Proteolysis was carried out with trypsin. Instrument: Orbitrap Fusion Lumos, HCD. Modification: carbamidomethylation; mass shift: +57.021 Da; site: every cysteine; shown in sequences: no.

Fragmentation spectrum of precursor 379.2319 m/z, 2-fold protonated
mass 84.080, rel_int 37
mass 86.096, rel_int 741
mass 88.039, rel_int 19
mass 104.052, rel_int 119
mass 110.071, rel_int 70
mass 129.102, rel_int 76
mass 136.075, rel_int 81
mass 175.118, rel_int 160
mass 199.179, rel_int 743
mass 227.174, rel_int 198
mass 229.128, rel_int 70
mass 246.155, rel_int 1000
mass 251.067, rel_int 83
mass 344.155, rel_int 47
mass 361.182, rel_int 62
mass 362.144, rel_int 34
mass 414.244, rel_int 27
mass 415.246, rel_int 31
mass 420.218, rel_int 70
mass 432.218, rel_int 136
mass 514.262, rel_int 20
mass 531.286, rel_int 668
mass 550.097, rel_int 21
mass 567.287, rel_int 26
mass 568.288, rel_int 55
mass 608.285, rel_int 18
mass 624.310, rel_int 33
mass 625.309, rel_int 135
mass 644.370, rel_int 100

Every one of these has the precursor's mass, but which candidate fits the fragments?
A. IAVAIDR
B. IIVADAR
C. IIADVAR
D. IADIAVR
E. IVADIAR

The answer is IIVADAR, option B. b and y ions matched: 2 for A, 7 for B, 5 for C, 2 for D and 3 for E.

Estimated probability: 98%
Identified fragments:
y1 175.118
y2 246.155
y3 361.182
y4 432.218
y5 531.286
y6 644.370
b2 227.174
y2-NH3 229.128
y3-NH3 344.155
y5-NH3 514.262
a2 199.179
imm L/I 86.096
imm D 88.039